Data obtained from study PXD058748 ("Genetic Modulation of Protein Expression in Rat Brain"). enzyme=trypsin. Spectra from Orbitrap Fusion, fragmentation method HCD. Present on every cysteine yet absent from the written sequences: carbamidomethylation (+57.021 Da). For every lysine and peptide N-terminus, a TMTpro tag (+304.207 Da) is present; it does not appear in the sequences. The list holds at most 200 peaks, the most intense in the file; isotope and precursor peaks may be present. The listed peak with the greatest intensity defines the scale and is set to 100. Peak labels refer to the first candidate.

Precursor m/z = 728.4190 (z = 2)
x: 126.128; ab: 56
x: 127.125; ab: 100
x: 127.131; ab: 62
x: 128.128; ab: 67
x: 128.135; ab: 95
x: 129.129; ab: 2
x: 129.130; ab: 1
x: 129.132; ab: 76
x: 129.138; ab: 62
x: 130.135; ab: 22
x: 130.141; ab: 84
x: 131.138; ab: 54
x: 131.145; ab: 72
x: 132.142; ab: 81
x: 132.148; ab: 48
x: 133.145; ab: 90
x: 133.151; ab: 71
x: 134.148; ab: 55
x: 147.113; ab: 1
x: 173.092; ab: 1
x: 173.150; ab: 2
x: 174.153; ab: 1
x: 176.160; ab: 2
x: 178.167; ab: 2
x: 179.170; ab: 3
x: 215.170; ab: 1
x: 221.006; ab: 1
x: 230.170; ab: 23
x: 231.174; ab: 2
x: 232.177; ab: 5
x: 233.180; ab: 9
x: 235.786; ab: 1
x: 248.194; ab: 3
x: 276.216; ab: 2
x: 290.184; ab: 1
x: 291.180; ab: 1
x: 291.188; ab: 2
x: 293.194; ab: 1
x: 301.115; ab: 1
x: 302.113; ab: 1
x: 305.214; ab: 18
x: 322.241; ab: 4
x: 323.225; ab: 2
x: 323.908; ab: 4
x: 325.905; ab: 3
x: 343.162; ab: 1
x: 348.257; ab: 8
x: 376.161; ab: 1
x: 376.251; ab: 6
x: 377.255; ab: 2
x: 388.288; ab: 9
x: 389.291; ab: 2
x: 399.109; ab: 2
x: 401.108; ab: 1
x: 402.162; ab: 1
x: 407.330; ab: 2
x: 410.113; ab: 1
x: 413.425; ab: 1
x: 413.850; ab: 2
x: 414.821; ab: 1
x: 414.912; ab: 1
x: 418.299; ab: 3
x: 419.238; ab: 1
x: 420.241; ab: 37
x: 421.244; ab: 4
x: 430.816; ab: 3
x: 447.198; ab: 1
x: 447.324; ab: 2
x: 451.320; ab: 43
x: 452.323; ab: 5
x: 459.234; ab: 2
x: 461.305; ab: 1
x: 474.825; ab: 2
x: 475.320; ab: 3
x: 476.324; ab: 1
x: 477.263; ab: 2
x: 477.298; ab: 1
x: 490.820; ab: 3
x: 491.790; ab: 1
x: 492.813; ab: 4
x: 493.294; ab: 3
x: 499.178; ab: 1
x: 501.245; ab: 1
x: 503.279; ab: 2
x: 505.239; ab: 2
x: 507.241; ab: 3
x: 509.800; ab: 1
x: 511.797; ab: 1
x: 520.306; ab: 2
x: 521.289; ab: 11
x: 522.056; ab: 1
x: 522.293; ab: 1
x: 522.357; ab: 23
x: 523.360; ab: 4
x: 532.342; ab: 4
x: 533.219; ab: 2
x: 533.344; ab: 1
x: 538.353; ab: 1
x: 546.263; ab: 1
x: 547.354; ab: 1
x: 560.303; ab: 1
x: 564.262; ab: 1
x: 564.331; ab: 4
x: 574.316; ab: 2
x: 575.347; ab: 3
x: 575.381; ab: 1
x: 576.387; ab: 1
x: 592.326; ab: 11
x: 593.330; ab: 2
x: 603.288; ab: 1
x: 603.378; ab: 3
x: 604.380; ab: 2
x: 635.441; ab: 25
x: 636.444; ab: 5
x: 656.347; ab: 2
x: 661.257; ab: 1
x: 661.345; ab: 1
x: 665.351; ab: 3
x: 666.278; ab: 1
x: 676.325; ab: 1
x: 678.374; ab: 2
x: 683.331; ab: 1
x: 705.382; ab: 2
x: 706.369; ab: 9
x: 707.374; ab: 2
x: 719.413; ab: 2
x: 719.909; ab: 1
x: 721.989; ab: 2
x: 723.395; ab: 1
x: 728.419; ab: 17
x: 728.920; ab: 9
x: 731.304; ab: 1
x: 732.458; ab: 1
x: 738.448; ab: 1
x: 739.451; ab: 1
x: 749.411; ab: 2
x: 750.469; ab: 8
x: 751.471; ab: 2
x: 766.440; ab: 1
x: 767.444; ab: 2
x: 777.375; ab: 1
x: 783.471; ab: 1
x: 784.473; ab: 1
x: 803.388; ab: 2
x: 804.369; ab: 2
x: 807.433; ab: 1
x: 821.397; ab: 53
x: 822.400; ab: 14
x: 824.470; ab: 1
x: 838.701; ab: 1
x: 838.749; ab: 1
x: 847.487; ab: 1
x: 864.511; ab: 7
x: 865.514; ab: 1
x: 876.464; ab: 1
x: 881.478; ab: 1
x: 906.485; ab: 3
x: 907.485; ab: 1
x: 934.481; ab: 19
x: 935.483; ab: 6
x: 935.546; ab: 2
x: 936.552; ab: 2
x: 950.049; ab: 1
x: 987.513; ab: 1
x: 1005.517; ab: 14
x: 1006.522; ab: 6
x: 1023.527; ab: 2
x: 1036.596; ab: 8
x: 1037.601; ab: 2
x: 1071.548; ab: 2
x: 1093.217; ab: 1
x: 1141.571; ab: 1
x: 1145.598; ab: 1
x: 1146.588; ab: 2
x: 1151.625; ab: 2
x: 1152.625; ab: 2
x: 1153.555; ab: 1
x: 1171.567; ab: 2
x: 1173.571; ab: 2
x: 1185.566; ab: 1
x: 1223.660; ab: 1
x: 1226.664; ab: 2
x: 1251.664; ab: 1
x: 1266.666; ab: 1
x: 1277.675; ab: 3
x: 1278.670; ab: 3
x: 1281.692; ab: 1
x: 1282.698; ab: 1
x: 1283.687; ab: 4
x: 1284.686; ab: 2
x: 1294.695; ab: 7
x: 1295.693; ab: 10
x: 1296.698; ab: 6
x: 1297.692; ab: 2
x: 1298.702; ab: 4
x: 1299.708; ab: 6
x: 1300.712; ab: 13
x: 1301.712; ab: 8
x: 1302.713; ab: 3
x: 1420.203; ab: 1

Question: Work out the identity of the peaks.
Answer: 126.128 -> reporter; 127.125 -> reporter; 127.131 -> reporter; 128.128 -> reporter; 128.135 -> reporter; 129.129 -> reporter; 129.130 -> reporter; 129.132 -> reporter; 129.138 -> reporter; 130.135 -> reporter; 130.141 -> reporter; 131.138 -> reporter; 131.145 -> reporter; 132.142 -> reporter; 132.148 -> reporter; 133.145 -> reporter; 133.151 -> reporter; 134.148 -> reporter; 173.092 -> int. TA; 301.115 -> int. AND; 305.214 -> tag ion; 343.162 -> int. NDL; 402.162 -> int. TAND; 420.241 -> b1; 421.244 -> b1 isotope; 451.320 -> y1; 452.323 -> y1 isotope; 493.294 -> a2; 503.279 -> b2-H2O; 509.800 -> y7-H2O^2; 521.289 -> b2; 522.293 -> b2 isotope; 522.357 -> y2; 523.360 -> y2 isotope; 564.331 -> a3; 574.316 -> b3-H2O; 592.326 -> b3; 593.330 -> b3 isotope; 635.441 -> y3; 636.444 -> y3 isotope; 678.374 -> a4; 706.369 -> b4; 707.374 -> b4 isotope; 719.413 -> prec-H2O^2; 719.909 -> prec-H2O^2 isotope; 728.419 -> prec^2; 728.920 -> prec^2 isotope; 732.458 -> y4-H2O; 750.469 -> y4; 751.471 -> y4 isotope; 803.388 -> b5-H2O; 804.369 -> b5-NH3; 821.397 -> b5; 822.400 -> b5 isotope; 847.487 -> y5-NH3; 864.511 -> y5; 865.514 -> y5 isotope; 906.485 -> a6; 907.485 -> a6 isotope; 934.481 -> b6; 935.483 -> b6 isotope; 935.546 -> y6; 936.552 -> y6 isotope; 987.513 -> b7-H2O; 1005.517 -> b7; 1006.522 -> b7 isotope; 1036.596 -> y7; 1037.601 -> y7 isotope

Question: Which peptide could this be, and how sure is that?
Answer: DTANDLAK [99%]

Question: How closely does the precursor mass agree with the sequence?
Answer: Compared with the calculated m/z (728.4186), the error amounts to +0.6 ppm.

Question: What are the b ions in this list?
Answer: b1, b2, b3, b4, b5, b6 and b7.

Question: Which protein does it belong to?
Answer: Potassium channel tetramerization domain containing 16 (Kctd16, A0ABK0M5I7), residues 60 to 67.

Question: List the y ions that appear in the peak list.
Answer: y1, y2, y3, y4, y5, y6 and y7.